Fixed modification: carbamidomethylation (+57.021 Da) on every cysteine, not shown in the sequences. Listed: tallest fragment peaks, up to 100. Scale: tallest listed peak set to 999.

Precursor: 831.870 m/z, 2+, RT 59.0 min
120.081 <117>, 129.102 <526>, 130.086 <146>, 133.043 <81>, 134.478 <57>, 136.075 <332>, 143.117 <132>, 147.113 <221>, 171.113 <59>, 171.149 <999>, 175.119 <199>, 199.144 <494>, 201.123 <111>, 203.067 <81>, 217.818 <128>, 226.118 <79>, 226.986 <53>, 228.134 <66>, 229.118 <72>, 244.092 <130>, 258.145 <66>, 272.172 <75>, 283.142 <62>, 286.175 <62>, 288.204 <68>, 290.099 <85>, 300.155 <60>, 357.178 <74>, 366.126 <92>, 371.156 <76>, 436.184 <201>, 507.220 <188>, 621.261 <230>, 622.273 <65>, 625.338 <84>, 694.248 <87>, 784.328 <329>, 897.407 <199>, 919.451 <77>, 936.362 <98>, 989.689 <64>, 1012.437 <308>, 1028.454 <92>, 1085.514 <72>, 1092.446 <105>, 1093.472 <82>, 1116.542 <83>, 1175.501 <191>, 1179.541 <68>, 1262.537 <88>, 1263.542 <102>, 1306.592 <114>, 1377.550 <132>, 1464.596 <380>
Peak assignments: 129.102 [y1-H2O+], 130.086 [y1-NH3+], 133.043 [imm(C(cam))], 136.075 [imm(Y)], 147.113 [y1+], 171.149 [a2+], 199.144 [b2+], 201.123 [internal-DI-CO], 203.067 [internal-SD], 229.118 [internal-DI], 258.145 [y2-H2O+], 286.175 [b3+], 290.099 [internal-SDS], 366.126 [internal-DSY], 436.184 [y3+], 507.220 [y4+], 621.261 [y5+], 784.328 [y6+], 897.407 [y7+], 1012.437 [y8+], 1175.501 [y9+], 1262.537 [y10+], 1263.542 [y10+ iso1], 1377.550 [y11+], 1464.596 [y12+]
Peptide call: VVSDSYDIYNACEK (confidence 0.99)
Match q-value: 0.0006
Protein: Nicotinamide phosphoribosyltransferase (NAMPT, P43490)
Protein positions: 276-289
Organism: Homo sapiens
Measured neutral mass: 1661.725 Da
Termini: one end was not made by the enzyme
Order not fixed by the main ion series: C12-E13

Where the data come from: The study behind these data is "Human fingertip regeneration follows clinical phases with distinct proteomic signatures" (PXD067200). The sample under study is from Homo sapiens. Sample conditions: material: wound fluid; clinical group: fingertip amputation wound; treatment: silicone finger cap. Digestion: trypsin. MS used: Q Exactive HF.